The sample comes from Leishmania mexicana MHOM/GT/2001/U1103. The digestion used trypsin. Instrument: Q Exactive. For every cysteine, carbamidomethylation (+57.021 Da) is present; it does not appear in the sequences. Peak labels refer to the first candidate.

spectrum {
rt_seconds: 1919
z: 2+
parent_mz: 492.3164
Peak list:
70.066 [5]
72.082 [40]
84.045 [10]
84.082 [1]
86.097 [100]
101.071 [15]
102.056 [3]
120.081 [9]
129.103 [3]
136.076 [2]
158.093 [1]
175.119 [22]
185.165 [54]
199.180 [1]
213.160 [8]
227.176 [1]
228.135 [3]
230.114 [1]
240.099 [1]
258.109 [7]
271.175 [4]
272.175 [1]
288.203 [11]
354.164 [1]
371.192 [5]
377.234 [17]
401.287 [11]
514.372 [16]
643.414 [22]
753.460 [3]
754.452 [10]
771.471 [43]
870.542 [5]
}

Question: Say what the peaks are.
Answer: y1 +R 175.119, y2 +L 288.203, y3 +I 401.287, y4 +I 514.372, y5 +E 643.414, y6 +Q 771.471, y7 +V 870.542, b2 +LV 213.160, y1-NH3 158.093, y2-NH3 271.175, y6-H2O 753.460, y6-NH3 754.452, y6-H2O++ 377.234, a2 185.165, internal II-CO 199.180, internal II 227.176, internal VQ 228.135, internal QE-CO 230.114, internal QE-H2O 240.099, internal QE 258.109, internal QEI 371.192, imm(V) 72.082, imm(E-H2O) 84.045, imm(L/I) 86.097, imm(Q) 101.071, imm(E) 102.056

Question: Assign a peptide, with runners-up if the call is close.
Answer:
1) LVQEIILR (very high)

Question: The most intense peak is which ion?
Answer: m/z 86.097: imm(L/I), the immonium ion of leucine or isoleucine.